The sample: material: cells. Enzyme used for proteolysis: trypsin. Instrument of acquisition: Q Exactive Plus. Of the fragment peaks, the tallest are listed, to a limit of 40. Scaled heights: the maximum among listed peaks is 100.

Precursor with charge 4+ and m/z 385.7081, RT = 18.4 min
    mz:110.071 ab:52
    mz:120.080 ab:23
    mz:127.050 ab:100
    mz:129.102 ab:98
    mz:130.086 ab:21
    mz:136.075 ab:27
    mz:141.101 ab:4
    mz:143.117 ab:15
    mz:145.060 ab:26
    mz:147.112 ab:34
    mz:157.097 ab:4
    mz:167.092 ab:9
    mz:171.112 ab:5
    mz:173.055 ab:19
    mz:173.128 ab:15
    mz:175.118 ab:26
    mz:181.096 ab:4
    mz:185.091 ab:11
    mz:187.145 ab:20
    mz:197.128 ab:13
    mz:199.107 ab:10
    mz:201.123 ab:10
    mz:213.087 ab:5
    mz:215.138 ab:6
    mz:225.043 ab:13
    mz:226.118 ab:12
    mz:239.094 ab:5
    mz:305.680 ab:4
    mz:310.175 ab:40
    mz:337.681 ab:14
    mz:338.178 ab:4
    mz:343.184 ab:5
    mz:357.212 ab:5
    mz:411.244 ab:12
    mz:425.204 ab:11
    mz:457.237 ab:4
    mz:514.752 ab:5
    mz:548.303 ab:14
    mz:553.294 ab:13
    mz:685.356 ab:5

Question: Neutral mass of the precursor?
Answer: 1538.803 Da, from (m/z − 1.00728) × 4.

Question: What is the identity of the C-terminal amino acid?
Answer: Arginine, i.e. R.

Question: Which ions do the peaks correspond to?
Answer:
110.071  Imm-H
173.128  a2
175.118  y1
201.123  b2
343.184  y5^2
411.244  y3
457.237  y7^2
514.752  y8^2
548.303  y4
685.356  y5

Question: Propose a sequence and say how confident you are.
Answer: LSPTLDVEHHHVR
Chance of being right: 0.99
Runners-up: n/a

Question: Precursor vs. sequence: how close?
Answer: theoretical_mz=385.7061; error=+5.1 ppm.